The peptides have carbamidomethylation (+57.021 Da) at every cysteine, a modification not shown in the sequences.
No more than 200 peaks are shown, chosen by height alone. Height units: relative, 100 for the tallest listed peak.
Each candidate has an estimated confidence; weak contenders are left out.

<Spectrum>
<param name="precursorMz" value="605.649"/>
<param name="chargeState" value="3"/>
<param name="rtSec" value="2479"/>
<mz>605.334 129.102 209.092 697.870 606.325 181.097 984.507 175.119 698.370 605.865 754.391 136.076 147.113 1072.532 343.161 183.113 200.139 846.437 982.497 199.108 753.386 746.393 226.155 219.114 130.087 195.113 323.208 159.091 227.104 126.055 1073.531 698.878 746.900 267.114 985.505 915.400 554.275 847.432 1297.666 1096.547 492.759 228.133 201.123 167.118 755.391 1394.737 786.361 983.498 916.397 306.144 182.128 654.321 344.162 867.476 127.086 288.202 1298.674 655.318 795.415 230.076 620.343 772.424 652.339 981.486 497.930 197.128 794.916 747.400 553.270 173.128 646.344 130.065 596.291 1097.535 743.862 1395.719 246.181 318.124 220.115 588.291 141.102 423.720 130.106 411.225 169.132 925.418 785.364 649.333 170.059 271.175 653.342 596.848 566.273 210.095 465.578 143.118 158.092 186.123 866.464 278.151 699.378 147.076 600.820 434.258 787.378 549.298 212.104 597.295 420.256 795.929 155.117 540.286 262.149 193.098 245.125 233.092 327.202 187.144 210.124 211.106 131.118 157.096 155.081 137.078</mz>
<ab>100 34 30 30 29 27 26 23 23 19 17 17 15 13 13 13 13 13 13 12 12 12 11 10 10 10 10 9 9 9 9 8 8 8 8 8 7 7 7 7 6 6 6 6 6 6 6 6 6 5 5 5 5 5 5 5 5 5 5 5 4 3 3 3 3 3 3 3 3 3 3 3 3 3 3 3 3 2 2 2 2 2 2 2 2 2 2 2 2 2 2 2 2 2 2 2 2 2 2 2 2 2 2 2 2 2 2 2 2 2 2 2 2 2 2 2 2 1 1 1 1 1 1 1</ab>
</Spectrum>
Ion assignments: 129.102 -> y1-H2O; 130.087 -> y1-NH3; 130.106 -> y1-H2O M+1; 147.113 -> y1; 159.091 -> Imm-W; 199.108 -> a2; 209.092 -> b2-H2O; 210.095 -> b2-H2O M+1; 227.104 -> b2; 246.181 -> y2; 306.144 -> b3-H2O; 323.208 -> internal PPK; 423.720 -> y7++; 434.258 -> y4; 497.930 -> y13+++; 600.820 -> y10++; 620.343 -> y5; 649.333 -> y11++; 697.870 -> y12++; 698.370 -> y12++ M+1; 698.878 -> y12++ M+2; 699.378 -> y12++ M+3; 746.393 -> y13++; 746.900 -> y13++ M+1; 747.400 -> y13++ M+2; 794.916 -> y14++; 795.415 -> y14++ M+1; 846.437 -> y7; 1072.532 -> y9; 1073.531 -> y9 M+1; 1297.666 -> y11; 1298.674 -> y11 M+1; 1394.737 -> y12
Proposed peptide: EPPPPPKPEPEWSTVK (near certain, 99%)
Mods: none; Calculated monoisotopic mass: 1813.9251 Da; Cleavages seen: 11 of 15; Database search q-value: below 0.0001; Protein match: Thioredoxin domain-containing protein (DPMN_031692, A0A9D4M3L0); Residues: 630-645; Neutral mass: 1813.925 Da; Order taken from the database: E1-P2, P8-E9, P10-E11, S13-T14
Another precursor seems to contribute: INDITVYQSR (2+), giving 175.119 -> y1; 228.133 -> b2; 262.149 -> y2; 343.161 -> b3; 553.270 -> y4; 652.339 -> y5; 753.386 -> y6

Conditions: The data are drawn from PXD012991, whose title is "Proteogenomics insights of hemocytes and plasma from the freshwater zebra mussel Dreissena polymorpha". Taxonomy: Dreissena polymorpha. Enzyme: trypsin. The instrument used was Q Exactive.